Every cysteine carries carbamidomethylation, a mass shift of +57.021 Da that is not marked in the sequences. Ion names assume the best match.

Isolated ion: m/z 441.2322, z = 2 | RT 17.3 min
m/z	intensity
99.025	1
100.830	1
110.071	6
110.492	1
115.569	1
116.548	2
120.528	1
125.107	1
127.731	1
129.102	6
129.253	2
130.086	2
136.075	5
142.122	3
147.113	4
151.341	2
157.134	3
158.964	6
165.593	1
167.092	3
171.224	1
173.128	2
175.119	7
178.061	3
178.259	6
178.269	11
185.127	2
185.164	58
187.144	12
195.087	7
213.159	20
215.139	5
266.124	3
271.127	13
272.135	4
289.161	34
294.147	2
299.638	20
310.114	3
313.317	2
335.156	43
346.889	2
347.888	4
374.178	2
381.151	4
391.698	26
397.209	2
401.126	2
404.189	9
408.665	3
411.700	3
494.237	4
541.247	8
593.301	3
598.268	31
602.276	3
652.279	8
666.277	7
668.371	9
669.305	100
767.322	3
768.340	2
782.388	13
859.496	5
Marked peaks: 175.119 -> y1, 289.161 -> y2, 404.189 -> y3, 541.247 -> y4, 271.127 -> y4 2+, 598.268 -> y5, 299.638 -> y5 2+, 669.305 -> y6, 335.156 -> y6 2+, 782.388 -> y7, 391.698 -> y7 2+, 213.159 -> b2, 593.301 -> b6, 272.135 -> y2-NH3, 652.279 -> y6-NH3, 185.164 -> a2, 157.134 -> internal-LA-CO, 167.092 -> internal-GH-CO, 185.127 -> internal-LA, 195.087 -> internal-GH, 266.124 -> internal-AGH, 310.114 -> internal-GHD, 381.151 -> internal-AGHD, 110.071 -> imm. H
Candidate sequences:
  VLAGHDNR	0.99
Chemical formula: C36H60N14O12 | Theoretical neutral mass: 880.4515 Da | Mass error: -1.9 ppm | Backbone bonds with an ion: 7 of 7 | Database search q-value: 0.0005 | Observed mass: 880.450 Da | Order not fixed by the main ion series: none

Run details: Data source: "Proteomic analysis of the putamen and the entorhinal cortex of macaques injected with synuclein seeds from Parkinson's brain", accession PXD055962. Sample details: organism: Papio (baboon). Digestion enzyme: trypsin. Fragmentation by HCD; spectra measured on Orbitrap Fusion Lumos.